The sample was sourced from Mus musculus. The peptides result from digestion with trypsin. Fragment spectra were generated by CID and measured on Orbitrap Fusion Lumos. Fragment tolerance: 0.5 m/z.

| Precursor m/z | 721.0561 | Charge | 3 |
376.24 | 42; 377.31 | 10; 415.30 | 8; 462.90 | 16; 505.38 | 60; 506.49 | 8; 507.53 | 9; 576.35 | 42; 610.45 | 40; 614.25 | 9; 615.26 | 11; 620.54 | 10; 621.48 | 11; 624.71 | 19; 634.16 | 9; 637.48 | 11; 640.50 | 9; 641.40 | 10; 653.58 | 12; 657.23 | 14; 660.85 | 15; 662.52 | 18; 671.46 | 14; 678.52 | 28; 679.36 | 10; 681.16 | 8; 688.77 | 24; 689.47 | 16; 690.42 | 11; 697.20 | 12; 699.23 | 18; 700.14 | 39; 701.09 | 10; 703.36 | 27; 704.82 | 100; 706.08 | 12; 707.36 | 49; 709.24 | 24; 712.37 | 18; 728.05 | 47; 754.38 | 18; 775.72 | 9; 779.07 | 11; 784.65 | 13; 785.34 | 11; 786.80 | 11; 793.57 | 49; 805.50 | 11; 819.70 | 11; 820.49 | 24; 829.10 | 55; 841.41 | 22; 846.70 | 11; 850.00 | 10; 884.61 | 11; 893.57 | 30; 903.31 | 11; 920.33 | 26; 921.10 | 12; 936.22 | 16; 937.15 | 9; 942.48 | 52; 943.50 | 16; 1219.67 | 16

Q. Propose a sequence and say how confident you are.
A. {"[TMT6plex]-NAPELSTPSSQLMAEK[TMT6plex]": "99%"}

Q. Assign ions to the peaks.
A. 376.24 is y1; 377.31 is y1 13C; 415.30 is b2; 505.38 is y2; 506.49 is y2 13C; 576.35 is y3; 610.45 is y9^2; 641.40 is b4; 660.85 is y10^2; 671.46 is b11^2; 704.82 is y11^2; 707.36 is y4; 728.05 is b12^2; 754.38 is b5; 793.57 is b13^2; 820.49 is y5; 829.10 is b14^2; 841.41 is b6; 884.61 is b15-18^2; 893.57 is b15^2; 942.48 is b7; 943.50 is b7 13C; 1219.67 is y9

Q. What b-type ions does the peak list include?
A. b2, b4, b5, b6, b7, b11, b12, b13, b14 and b15.

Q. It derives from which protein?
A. Uncharacterized protein C6orf132 homolog (Q91Z58), residues 719 to 734.

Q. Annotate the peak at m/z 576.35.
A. The annotation at m/z 576.35 is y3, which stands for the last 3 residues (AEK), charge 1+.

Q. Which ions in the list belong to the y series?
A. y1, y2, y3, y4, y5, y9, y10 and y11.